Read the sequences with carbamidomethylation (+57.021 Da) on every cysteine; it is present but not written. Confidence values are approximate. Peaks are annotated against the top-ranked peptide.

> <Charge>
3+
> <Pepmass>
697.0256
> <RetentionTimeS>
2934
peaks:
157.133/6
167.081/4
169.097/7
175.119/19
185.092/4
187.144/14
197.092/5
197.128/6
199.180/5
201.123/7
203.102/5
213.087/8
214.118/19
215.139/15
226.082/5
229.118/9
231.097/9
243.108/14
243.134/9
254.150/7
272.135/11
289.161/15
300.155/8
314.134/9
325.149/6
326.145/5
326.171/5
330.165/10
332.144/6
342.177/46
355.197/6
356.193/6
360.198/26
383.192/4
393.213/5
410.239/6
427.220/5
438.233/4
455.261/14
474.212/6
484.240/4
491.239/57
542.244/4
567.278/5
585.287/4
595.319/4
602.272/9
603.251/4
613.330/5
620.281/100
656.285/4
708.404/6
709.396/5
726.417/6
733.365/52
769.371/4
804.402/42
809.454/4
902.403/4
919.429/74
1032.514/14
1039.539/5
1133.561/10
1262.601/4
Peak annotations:
m/z 175.119: y(1)
m/z 289.161: y(2)
m/z 360.198: y(3)
m/z 491.239: y(4)
m/z 620.281: y(5)
m/z 733.365: y(6)
m/z 804.402: y(7)
m/z 919.429: y(8)
m/z 1032.514: y(9)
m/z 1133.561: y(10)
m/z 567.278: y(10) 2+
m/z 1262.601: y(11)
m/z 214.118: b(2)
m/z 342.177: b(3)
m/z 455.261: b(4)
m/z 613.330: b(6)
m/z 726.417: b(7)
m/z 272.135: y(2)-NH3
m/z 474.212: y(4)-NH3
m/z 602.272: y(5)-H2O
m/z 603.251: y(5)-NH3
m/z 902.403: y(8)-NH3
m/z 197.092: b(2)-NH3
m/z 325.149: b(3)-NH3
m/z 438.233: b(4)-NH3
m/z 595.319: b(6)-H2O
m/z 708.404: b(7)-H2O
m/z 809.454: b(8)-H2O
m/z 1039.539: b(10)-H2O
m/z 187.144: int TL-CO
m/z 197.128: int TL-H2O
m/z 201.123: int LD-CO
m/z 203.102: int TE-CO
m/z 213.087: int TE-H2O
m/z 215.139: int TL
m/z 229.118: int LD
m/z 231.097: int TE
m/z 243.108: int NQ
m/z 243.134: int IE
m/z 300.155: int LDA
m/z 314.134: int TET-H2O
m/z 330.165: int TLD
m/z 332.144: int TET
m/z 356.193: int NQI
Candidates:
- VNQIGTLTETLDAIEMANR (very high)
Theoretical neutral mass: 2088.0521 Da
Precursor error: +1.4 ppm
Share of listed intensity explained: 88%
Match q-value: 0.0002
Protein: Enolase (eno, A3DBQ5)
Position in protein: 342-360
Species: Acetivibrio thermocellus

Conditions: Sample details: organism: SEM1b microbial consortium (Ruminiclostridium thermocellum, Coprothermobacter proteolyticus, Methanothermobacter thermautotrophicus and others); material: cells from culture; medium: spruce cellulose medium; time: 13 h. Digestion protease: trypsin. Data were collected with HCD fragmentation on Q Exactive.